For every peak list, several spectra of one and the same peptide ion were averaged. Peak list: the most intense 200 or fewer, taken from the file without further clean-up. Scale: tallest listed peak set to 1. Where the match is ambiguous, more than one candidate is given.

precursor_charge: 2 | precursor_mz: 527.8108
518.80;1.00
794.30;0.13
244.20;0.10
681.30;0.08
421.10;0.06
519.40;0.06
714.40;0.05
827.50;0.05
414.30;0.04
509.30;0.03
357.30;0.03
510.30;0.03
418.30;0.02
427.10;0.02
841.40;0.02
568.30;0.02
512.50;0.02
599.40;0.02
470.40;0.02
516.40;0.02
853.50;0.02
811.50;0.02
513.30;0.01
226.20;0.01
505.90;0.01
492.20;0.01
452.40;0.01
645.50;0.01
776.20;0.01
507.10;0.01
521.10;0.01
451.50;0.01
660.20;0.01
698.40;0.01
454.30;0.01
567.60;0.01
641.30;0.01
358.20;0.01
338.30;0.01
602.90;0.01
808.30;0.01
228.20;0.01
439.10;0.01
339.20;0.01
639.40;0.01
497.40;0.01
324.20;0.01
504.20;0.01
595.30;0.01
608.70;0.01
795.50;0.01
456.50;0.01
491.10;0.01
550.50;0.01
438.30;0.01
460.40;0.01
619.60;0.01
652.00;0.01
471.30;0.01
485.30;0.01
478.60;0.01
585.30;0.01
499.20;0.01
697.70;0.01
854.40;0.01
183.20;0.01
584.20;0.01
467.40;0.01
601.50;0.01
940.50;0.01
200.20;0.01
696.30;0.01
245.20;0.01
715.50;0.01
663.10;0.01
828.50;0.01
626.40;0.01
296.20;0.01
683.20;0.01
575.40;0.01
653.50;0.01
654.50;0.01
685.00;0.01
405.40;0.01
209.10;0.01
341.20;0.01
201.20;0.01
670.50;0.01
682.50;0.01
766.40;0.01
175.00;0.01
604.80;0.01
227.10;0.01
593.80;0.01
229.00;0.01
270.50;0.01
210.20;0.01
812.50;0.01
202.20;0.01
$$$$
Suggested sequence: QVIDELIPK
Confidence: near certain, 99%
Alternatives: -
Mods: none
Molecular formula: C48H83N11O15
Monoisotopic mass: 1053.6070 Da
Intensity explained: 64%
Order not fixed by the main ion series: Q1-V2, D4-L6, P8-K9
Peak assignments:
244.20	y2+
357.30	y3+
358.20	y3+ 13C
414.30	y7++
518.80	prec-H2O++
681.30	b6-NH3+
714.40	y6+
715.50	y6+ 13C
794.30	b7-NH3+
827.50	y7+
828.50	y7+ 13C

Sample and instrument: The sample is from Schizosaccharomyces pombe. Fragmentation technique: CID. Low-resolution MS/MS; allow 0.5 m/z on fragment masses.